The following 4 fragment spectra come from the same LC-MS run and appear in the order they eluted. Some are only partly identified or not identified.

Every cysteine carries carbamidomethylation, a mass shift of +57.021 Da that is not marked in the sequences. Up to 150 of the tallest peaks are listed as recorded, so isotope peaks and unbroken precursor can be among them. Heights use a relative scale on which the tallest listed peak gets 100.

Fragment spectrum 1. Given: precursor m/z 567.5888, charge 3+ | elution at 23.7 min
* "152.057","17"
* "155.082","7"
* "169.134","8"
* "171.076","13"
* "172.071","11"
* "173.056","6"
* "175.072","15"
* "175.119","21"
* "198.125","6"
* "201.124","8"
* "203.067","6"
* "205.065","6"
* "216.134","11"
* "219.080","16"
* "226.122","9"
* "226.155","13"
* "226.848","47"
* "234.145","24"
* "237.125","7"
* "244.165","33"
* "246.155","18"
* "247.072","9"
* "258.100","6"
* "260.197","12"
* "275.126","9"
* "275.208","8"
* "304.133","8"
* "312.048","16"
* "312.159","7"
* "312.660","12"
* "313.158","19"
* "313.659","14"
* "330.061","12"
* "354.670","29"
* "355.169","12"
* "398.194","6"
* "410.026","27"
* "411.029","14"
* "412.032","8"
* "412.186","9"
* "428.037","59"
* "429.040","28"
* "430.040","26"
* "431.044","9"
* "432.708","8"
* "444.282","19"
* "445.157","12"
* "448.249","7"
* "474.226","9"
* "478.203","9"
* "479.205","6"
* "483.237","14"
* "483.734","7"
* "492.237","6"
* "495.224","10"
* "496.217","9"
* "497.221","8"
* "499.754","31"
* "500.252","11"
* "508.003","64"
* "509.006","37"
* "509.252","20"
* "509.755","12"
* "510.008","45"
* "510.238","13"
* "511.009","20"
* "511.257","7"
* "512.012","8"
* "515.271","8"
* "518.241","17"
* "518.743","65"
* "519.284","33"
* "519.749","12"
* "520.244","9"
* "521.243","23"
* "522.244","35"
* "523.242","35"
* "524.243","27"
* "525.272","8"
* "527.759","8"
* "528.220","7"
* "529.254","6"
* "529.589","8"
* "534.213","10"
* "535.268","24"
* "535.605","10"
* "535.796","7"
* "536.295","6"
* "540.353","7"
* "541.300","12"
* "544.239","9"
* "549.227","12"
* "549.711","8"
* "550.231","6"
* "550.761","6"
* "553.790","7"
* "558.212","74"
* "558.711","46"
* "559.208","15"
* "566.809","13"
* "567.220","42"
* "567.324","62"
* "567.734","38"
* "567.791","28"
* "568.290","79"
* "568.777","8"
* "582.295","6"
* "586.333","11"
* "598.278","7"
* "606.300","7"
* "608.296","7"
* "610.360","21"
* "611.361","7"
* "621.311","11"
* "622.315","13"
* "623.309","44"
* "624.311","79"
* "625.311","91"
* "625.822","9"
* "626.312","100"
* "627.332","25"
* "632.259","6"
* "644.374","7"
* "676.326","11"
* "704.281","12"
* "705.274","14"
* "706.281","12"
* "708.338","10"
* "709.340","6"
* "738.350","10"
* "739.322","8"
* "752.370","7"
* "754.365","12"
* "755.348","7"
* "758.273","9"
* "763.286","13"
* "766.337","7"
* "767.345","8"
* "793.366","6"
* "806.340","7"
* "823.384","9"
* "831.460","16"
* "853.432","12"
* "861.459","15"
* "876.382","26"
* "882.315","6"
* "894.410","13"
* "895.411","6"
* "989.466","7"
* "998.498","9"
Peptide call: unassigned
Precursor neutral mass: 1699.745 Da

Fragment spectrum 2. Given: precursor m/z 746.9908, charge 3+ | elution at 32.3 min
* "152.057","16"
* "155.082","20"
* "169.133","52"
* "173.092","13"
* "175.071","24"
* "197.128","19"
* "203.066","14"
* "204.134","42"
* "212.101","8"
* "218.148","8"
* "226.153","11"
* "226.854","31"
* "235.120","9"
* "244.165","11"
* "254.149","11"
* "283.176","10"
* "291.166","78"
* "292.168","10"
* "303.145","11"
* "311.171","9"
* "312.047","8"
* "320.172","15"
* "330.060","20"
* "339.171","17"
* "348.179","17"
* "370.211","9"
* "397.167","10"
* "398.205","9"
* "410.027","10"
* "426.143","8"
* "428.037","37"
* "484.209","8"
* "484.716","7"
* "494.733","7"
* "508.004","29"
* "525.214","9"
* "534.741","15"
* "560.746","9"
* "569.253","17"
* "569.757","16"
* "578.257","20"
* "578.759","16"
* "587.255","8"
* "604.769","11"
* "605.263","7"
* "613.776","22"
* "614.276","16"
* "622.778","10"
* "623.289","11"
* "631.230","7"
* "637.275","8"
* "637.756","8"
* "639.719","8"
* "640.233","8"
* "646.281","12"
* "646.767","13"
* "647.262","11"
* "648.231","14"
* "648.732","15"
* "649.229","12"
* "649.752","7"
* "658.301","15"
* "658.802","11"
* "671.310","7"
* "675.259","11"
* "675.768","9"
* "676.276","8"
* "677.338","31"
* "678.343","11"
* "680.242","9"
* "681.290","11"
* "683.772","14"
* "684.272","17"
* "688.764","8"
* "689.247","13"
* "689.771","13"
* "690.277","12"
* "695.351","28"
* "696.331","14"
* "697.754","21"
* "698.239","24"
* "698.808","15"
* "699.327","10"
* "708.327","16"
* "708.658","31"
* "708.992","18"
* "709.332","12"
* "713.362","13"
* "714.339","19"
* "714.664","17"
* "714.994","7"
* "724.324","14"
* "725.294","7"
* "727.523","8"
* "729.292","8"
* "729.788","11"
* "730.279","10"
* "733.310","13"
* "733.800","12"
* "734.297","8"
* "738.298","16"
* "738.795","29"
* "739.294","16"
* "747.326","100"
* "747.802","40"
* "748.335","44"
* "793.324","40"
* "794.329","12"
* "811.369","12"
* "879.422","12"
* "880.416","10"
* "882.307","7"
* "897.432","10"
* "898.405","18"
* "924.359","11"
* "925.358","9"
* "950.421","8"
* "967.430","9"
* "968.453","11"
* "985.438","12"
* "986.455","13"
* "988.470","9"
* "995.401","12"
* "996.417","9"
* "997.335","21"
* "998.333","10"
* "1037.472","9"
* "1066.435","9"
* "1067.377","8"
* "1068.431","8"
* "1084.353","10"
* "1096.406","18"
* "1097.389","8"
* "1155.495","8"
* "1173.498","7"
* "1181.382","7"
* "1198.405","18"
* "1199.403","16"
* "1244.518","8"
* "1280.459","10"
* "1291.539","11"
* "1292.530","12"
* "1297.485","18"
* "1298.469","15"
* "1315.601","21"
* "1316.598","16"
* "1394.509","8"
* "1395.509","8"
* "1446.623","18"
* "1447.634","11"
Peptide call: no confident match
Precursor neutral mass: 2237.951 Da

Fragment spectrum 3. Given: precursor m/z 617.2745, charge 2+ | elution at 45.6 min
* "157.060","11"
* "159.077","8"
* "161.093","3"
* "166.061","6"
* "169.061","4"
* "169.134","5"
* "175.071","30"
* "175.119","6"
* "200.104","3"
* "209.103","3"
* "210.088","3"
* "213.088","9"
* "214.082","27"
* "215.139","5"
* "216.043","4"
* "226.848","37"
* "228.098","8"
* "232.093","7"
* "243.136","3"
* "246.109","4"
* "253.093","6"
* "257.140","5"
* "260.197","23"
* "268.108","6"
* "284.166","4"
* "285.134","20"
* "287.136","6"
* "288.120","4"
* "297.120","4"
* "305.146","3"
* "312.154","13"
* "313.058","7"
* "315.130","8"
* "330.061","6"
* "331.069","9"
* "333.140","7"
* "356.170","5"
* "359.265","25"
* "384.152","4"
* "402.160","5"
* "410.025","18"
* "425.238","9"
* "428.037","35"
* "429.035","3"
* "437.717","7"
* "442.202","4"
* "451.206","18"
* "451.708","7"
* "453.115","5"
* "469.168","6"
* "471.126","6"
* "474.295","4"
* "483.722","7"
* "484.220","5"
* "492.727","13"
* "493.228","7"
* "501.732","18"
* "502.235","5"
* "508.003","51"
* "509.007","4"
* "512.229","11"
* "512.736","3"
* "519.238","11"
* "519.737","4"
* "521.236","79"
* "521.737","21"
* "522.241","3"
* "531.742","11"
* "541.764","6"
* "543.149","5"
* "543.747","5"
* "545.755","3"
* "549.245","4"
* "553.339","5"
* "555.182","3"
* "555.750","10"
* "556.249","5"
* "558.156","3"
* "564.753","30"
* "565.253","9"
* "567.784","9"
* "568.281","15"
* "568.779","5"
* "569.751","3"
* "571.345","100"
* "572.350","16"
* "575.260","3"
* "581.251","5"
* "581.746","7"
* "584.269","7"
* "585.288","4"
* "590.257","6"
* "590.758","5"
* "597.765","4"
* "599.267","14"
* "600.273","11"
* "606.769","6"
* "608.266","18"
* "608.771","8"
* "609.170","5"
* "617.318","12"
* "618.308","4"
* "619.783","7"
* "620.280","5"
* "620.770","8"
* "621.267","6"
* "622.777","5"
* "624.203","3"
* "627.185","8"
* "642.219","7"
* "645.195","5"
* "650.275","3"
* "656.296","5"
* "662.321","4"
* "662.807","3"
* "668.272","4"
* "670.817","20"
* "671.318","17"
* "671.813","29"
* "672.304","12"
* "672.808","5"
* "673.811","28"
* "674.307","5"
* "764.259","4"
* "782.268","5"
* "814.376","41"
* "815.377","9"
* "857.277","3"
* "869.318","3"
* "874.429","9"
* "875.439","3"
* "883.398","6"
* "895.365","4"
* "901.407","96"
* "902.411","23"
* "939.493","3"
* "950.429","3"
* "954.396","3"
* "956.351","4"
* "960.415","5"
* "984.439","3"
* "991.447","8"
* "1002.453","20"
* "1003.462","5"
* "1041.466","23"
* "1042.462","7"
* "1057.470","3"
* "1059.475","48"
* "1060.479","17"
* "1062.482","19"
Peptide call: SSGTSY(ph)PDVLK
Est. probability: 99%
Precursor neutral mass: 1232.534 Da
Assigned peaks: 157.060 b(2)-H2O+, 159.077 internal GT, 175.071 b(2)+, 213.088 internal PD, 214.082 b(3)-H2O+, 216.043 imm. Y(ph), 228.098 internal SGT-H2O, 232.093 b(3)+, 246.109 internal SGT, 260.197 y(2)+, 305.146 a(4)+, 312.154 internal PDV, 313.058 internal SY(ph)-H2O, 315.130 b(4)-H2O+, 331.069 internal SY(ph), 333.140 b(4)+, 359.265 y(3)+, 402.160 b(5)-H2O+, 425.238 internal PDVL, 442.202 y(7)-H2O++, 451.206 y(7)++, 451.708 y(7)++ M+1, 474.295 y(4)+, 492.727 y(8)-H2O++, 493.228 y(8)-H2O++ M+1, 501.732 y(8)++, 502.235 y(8)++ M+1, 521.236 y(9)-H2O++, 521.737 y(9)-H2O++ M+1, 522.241 y(9)-H2O++ M+2, 543.149 internal SY(ph)PD, 553.339 y(5)-H2O+, 555.182 internal Y(ph)PDV, 564.753 y(10)-H2O++, 565.253 y(10)-H2O++ M+1, 568.281 precursor-H3PO4++, 568.779 precursor-H3PO4++ M+1, 571.345 y(5)+, 572.350 y(5)+ M+1, 608.266 precursor-H2O++, 608.771 precursor-H2O++ M+1, 645.195 b(6)-H2O+, 814.376 y(6)+, 815.377 y(6)+ M+1, 857.277 b(8)-H2O+, 883.398 y(7)-H2O+, 901.407 y(7)+, 902.411 y(7)+ M+1, 984.439 y(8)-H2O+, 1002.453 y(8)+, 1003.462 y(8)+ M+1, 1041.466 y(9)-H2O+, 1042.462 y(9)-H2O+ M+1, 1059.475 y(9)+, 1060.479 y(9)+ M+1

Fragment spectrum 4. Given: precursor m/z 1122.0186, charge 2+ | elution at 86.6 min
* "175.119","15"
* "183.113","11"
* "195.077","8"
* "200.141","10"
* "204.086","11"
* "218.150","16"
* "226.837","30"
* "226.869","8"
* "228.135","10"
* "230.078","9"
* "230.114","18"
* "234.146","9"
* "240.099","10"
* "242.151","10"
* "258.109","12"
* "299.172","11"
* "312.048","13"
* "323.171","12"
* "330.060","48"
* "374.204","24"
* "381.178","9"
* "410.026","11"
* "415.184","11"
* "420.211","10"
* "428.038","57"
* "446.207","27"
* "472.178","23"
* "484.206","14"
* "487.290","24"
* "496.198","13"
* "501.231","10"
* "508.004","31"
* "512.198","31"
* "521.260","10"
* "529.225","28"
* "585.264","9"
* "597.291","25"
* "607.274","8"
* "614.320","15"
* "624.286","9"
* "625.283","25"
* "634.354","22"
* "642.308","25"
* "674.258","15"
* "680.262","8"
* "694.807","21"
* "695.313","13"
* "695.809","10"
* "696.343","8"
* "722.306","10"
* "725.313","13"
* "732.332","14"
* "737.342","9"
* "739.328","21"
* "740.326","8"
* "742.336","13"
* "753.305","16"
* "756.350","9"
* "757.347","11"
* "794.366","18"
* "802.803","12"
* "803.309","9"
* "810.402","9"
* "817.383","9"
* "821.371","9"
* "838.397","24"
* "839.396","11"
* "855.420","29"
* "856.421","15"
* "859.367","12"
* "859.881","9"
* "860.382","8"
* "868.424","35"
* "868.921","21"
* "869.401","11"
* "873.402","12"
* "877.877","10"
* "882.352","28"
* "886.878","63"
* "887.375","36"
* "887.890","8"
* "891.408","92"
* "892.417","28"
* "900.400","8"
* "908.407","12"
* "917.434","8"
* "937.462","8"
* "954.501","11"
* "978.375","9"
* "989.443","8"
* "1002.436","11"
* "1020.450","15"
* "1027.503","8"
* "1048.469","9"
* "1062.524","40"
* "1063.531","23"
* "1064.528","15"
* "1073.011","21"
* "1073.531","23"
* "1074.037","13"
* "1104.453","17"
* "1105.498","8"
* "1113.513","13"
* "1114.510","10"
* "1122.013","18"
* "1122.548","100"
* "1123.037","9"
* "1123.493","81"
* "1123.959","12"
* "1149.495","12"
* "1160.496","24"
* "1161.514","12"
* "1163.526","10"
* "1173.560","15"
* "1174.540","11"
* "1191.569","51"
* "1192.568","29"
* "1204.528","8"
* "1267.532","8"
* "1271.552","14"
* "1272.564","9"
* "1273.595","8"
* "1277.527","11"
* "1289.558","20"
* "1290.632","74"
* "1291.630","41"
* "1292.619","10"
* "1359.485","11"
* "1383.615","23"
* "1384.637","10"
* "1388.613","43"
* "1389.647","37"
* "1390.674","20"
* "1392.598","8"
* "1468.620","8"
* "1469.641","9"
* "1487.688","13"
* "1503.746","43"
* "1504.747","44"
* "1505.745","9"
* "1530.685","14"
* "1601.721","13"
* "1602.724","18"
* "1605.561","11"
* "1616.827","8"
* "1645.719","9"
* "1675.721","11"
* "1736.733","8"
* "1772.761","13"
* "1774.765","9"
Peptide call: LGEDNINVVEGNEQFISAS(ph)K
Est. probability: 75%
Close rivals: LGEDNINVVEGNEQFIS(ph)ASK (20%)
The peaks do not settle the modification site.
Precursor neutral mass: 2242.023 Da
Assigned peaks (top candidate): 374.204 y(4)-H3PO4+, 415.184 b(4)+, 472.178 y(4)+, 487.290 y(5)-H3PO4+, 501.231 a(5)+, 512.198 b(5)-NH3+, 529.225 b(5)+, 585.264 y(5)+, 625.283 b(6)-NH3+, 634.354 y(6)-H3PO4+, 642.308 b(6)+, 694.807 y(12)++, 695.313 y(12)++ M+1, 695.809 y(12)++ M+2, 732.332 y(6)+, 739.328 b(7)-NH3+, 740.326 b(7)-NH3+ M+1, 756.350 b(7)+, 838.397 b(8)-NH3+, 839.396 b(8)-NH3+ M+1, 855.420 b(8)+, 856.421 b(8)+ M+1, 937.462 b(9)-NH3+, 989.443 y(8)+, 1062.524 y(10)-H3PO4+, 1063.531 y(10)-H3PO4+ M+1, 1064.528 y(10)-H3PO4+ M+2, 1113.513 precursor-NH3++, 1122.013 precursor++, 1160.496 y(10)+, 1191.569 y(11)-H3PO4+, 1192.568 y(11)-H3PO4+ M+1, 1290.632 y(12)-H3PO4+, 1291.630 y(12)-H3PO4+ M+1, 1388.613 y(12)+, 1487.688 y(13)+, 1503.746 y(14)-H3PO4+, 1504.747 y(14)-H3PO4+ M+1, 1505.745 y(14)-H3PO4+ M+2, 1601.721 y(14)+, 1602.724 y(14)+ M+1, 1616.827 y(15)-H3PO4+

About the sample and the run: organism=Escherichia coli. The study asks how the T7 phage kinase (T7K, gene 0.7) counteracts bacterial defences, using phosphoproteomics of E. coli infected with wild-type T7 and kinase mutants, other phages, or carrying defence systems. The design includes uninfected controls, kinase knockout and catalytic-dead T7 mutants, time courses, and three biological replicates per infection state. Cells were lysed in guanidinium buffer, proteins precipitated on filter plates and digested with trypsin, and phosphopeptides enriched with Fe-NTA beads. Conditions of this sample: material: cells. Digestion: trypsin. The experiment used HCD for fragmentation.